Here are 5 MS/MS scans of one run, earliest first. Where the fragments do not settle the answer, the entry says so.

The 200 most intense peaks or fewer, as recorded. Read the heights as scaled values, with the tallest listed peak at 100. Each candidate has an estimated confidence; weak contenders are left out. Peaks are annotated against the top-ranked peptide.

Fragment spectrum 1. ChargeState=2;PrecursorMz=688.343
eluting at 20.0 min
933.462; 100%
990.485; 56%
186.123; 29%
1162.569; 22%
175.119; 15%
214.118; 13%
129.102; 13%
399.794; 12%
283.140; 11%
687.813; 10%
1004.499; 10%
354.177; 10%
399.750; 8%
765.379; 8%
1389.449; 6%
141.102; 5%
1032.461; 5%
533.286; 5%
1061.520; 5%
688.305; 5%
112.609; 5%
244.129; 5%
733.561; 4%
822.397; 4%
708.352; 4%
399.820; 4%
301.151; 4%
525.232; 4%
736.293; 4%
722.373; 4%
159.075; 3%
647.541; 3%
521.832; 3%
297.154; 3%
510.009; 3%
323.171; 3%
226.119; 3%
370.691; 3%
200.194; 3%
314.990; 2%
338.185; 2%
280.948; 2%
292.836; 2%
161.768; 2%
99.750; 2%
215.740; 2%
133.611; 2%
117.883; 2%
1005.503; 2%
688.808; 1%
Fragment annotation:
159.075	int. SA
175.119	y1
186.123	a2
214.118	b2
226.119	int. PAG
283.140	b3-H2O
297.154	int. APAG
301.151	b3
354.177	b4-H2O
708.352	y7
765.379	y8
933.462	y10
1004.499	y11
1005.503	y11 M+1
1162.569	y13
Candidate peptides:
1. (cam)-GVSAAPAGGPGHANR [0.70]

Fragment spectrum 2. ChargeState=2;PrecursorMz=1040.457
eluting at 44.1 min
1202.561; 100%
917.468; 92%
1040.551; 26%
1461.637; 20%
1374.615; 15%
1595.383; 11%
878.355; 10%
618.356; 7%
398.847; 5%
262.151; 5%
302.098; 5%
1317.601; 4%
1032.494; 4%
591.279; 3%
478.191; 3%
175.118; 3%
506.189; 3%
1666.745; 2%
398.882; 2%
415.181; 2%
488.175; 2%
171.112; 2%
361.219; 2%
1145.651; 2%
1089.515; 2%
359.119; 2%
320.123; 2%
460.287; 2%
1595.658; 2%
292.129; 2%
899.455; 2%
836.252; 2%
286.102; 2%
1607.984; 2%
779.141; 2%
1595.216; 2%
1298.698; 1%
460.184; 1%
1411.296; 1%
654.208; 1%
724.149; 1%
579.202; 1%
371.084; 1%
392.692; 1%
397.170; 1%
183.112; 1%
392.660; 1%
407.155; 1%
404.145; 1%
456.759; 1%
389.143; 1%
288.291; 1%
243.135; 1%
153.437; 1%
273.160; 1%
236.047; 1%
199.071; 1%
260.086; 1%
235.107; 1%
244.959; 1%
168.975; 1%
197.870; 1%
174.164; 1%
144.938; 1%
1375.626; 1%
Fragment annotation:
171.112	b2
175.118	y1
235.107	int. FS
260.086	int. SGD
262.151	y2
286.102	int. GDP(ox)
292.129	int. GFS
302.098	int. GED
320.123	int. DGF
359.119	int. GEDG
361.219	y3
397.170	b4-H2O
407.155	int. DGFS
415.181	b4
460.287	y4
618.356	y6
878.355	b9
899.455	y9-H2O
917.468	y9
1032.494	y10
1089.515	y11
1202.561	y12
1317.601	y13
1374.615	y14
1375.626	y14 M+1
1461.637	y15
Candidate peptides:
1. IGEDGFSGDP(ox)GDP(ox)GESAVVSR [0.75]

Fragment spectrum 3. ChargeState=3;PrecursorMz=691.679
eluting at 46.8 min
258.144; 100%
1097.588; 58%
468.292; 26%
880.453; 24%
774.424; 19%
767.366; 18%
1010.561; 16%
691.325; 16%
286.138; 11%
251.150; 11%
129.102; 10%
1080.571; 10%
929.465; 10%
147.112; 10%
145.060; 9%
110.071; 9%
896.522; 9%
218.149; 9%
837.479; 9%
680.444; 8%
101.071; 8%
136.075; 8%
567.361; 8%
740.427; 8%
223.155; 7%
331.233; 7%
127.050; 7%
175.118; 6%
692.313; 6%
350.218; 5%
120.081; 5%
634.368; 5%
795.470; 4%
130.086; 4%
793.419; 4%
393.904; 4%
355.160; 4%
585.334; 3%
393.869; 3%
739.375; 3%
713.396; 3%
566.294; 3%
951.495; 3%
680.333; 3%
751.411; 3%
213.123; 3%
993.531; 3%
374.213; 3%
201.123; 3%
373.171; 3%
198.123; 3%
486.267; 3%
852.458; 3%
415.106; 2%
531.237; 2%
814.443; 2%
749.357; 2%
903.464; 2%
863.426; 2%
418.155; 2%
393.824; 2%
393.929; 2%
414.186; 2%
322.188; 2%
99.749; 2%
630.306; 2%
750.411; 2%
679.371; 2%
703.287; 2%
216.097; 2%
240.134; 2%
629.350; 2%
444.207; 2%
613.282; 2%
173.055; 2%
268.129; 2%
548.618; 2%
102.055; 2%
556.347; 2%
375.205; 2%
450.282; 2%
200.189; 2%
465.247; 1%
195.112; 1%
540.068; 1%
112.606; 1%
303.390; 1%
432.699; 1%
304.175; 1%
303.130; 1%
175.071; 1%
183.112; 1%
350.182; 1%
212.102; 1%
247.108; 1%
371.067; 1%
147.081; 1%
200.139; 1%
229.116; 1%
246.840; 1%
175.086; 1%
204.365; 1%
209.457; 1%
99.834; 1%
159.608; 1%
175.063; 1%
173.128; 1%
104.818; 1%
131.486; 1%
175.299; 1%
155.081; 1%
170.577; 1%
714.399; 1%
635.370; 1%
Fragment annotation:
101.071	immonium Q
102.055	immonium E
120.081	b2-NH3^2
136.075	immonium Y
175.118	y1
374.213	y3
465.247	b8^2
486.267	b4
585.334	b5
634.368	y5
635.370	y5 M+1
680.333	y11^2
713.396	b6
714.399	b6 M+1
814.443	b7
929.465	b8
Candidate peptides:
1. RVTEVQTDAQYM(ox)FLAQR at M+1 [0.55]

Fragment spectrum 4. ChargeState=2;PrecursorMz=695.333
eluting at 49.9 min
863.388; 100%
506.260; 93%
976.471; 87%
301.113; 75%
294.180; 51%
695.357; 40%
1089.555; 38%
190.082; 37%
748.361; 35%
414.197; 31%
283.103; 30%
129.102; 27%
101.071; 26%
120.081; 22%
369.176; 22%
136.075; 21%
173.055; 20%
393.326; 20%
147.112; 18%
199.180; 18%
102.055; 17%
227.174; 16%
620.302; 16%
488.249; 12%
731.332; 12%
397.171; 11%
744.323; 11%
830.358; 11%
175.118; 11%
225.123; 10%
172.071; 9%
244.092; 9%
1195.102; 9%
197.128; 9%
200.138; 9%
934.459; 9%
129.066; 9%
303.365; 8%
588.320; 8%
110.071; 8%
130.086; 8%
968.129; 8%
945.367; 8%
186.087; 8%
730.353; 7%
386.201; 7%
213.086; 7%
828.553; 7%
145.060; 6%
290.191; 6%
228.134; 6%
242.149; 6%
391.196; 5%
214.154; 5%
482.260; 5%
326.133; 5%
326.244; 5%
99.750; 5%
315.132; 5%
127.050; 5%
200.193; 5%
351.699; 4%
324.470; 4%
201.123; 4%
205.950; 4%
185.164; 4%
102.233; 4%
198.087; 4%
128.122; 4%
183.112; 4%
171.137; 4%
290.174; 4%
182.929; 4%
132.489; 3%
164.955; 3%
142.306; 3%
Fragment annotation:
101.071	immonium Q
120.081	immonium F
129.102	y1-H2O
130.086	y1-NH3
145.060	a2
147.112	y1
173.055	b2
186.087	int. GQ
199.180	int. LI-CO
213.086	int. PD
214.154	int. QL-CO
227.174	int. LI
242.149	int. QL
244.092	int. DQ
283.103	b3-H2O
294.180	y2
301.113	b3
386.201	a4
391.196	y3-H2O
397.171	b4-NH3
414.197	b4
488.249	y4-H2O
506.260	y4
620.302	y5
730.353	y6-H2O
731.332	y6-NH3
748.361	y6
863.388	y7
976.471	y8
1089.555	y9
Candidate peptides:
1. N(deam)GQLIDQNPDFK [0.98]
Modified residues: deamidation on N1
Calculated mass: 1388.6572 Da
Matched intensity: 67%
Stretches of unproven order: N1-G2, P9-D10

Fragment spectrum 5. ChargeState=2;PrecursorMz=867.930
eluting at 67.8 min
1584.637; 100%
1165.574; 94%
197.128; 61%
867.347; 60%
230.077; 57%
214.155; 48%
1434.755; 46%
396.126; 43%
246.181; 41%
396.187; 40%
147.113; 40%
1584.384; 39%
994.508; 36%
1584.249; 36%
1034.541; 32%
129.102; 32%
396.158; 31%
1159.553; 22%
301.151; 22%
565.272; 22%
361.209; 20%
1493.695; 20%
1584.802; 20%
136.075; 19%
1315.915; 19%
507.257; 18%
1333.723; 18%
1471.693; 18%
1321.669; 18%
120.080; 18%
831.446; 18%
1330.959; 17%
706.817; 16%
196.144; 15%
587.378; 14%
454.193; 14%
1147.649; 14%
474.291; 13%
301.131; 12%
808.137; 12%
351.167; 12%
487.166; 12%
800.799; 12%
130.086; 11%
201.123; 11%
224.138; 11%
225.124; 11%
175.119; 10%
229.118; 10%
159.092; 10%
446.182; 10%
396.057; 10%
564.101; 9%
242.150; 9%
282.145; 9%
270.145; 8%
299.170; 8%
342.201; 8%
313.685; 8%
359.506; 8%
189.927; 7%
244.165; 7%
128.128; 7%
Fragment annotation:
129.102	y1-H2O
130.086	y1-NH3
136.075	immonium Y
147.113	y1
214.155	a2
224.138	b2-H2O
225.124	b2-NH3
230.077	int. GN(deam)G
242.150	b2
246.181	y2
282.145	b3-NH3
299.170	b3
342.201	int. DLL
361.209	y3
396.187	b4-H2O
454.193	b5-NH3
474.291	y4
587.378	y5
831.446	y7
994.508	y8
1165.574	y10
1321.669	y12
1493.695	y14
Candidate peptides:
1. QLGN(deam)GVGNYEDLLDVK [0.90]
Modified residues: deamidation on N4
Calculated mass: 1733.8472 Da
Matched intensity: 41%
Taxon: Schistosoma mansoni
Stretches of unproven order: Q1-L2, G5-V6, G7-N8, E10-D11

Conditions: Sample: Schistosoma mansoni. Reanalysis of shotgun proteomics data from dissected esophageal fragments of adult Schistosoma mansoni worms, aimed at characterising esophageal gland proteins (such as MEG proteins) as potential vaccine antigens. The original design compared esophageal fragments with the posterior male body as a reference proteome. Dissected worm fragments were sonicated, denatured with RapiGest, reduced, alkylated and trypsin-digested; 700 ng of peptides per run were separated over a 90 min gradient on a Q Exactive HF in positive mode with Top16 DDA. The sample: material: esophageal fragment of adult worm; time: adult, 45 days after mouse infection. Peptides were generated by digestion with trypsin. The measurements were made on Q Exactive HF.